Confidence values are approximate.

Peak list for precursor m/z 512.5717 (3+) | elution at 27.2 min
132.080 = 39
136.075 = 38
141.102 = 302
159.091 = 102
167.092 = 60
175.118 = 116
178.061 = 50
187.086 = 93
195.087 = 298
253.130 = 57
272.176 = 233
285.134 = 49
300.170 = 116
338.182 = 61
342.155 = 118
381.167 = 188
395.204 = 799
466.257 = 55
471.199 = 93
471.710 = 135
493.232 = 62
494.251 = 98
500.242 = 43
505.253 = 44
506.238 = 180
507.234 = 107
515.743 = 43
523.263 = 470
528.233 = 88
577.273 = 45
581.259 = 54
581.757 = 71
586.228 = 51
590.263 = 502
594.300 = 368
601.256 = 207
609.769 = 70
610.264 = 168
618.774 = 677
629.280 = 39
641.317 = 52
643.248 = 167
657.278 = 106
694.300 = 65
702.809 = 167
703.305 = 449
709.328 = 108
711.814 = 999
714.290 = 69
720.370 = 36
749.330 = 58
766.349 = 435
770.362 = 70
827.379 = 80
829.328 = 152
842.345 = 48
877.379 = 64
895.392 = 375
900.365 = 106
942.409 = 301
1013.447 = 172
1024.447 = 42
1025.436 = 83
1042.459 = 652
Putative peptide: LWGHFEGDAQGYR
Match confidence: 99%
PTMs: none; Calculated mass: 1534.6953 Da; Error: -1.3 ppm; Matched intensity: 83%; Backbone bonds with an ion: 12 of 12; Protein match: Acetoin:2,6-dichlorophenolindophenol oxidoreductase subunit alpha (acoA1, A0A0D8FWC0); Species: Ferrimicrobium acidiphilum
Annotated peaks:
| m/z | ion |
|---|---|
| 175.118 | y1 |
| 338.182 | y2 |
| 395.204 | y3 |
| 523.263 | y4 |
| 594.300 | y5 |
| 709.328 | y6 |
| 766.349 | y7 |
| 895.392 | y8 |
| 1042.459 | y9 |
| 590.263 | y10²⁺ |
| 618.774 | y11²⁺ |
| 711.814 | y12²⁺ |
| 300.170 | b2 |
| 494.251 | b4 |
| 641.317 | b5 |
| 770.362 | b6 |
| 827.379 | b7 |
| 942.409 | b8 |
| 471.710 | b8²⁺ |
| 1013.447 | b9 |
| 505.253 | y4-H2O |
| 506.238 | y4-NH3 |
| 577.273 | y5-NH3 |
| 877.379 | y8-H2O |
| 1024.447 | y9-H2O |
| 1025.436 | y9-NH3 |
| 581.259 | y10-H2O²⁺ |
| 609.769 | y11-H2O²⁺ |
| 610.264 | y11-NH3²⁺ |
| 702.809 | y12-H2O²⁺ |
| 703.305 | y12-NH3²⁺ |
| 272.176 | a2 |
| 466.257 | a4 |
| 167.092 | internal-GH-CO |
| 195.087 | internal-GH |
| 285.134 | internal-HF |
| 342.155 | internal-GHF |
| 381.167 | internal-WGH |
| 471.199 | internal-GHFE |
| 528.233 | internal-WGHF |
| 136.075 | immonium Y |
| 159.091 | immonium W |
| 581.757 | y10-H2O²⁺ iso1 |

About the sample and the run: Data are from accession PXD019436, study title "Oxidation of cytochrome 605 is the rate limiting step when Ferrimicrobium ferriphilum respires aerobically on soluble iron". In terms of species, the sample is from Ferrimicrobium acidiphilum DSM 19497. The proteins underwent trypsin digestion. Which instrument and fragmentation? Orbitrap Fusion and HCD.